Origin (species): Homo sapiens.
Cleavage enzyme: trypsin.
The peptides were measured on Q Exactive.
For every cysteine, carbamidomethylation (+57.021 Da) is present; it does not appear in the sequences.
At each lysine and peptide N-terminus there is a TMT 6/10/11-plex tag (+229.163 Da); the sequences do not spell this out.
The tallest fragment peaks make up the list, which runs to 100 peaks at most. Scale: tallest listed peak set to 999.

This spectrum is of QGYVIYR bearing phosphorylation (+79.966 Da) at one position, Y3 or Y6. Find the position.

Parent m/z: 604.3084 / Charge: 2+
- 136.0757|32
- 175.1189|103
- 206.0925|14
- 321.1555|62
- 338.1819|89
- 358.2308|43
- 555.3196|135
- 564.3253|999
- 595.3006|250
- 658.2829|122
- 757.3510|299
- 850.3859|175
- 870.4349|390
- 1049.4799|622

Ion(s) b_3 at 658.2829, b_4 at 757.3510 and b_5 at 870.4349: match for Y3, no match for Y6. The modified residue is Y3: QGY[Phospho]VIYR.

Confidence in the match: 99%
Peak labels:
y_1: 175.1189
y_2: 338.1819
y_6: 850.3859
b_1: 358.2308
b_3: 658.2829
b_4: 757.3510
b_5: 870.4349
y_2-17: 321.1555
precursor-98(2+): 555.3196
precursor-18(2+): 595.3006
immonium Y: 136.0757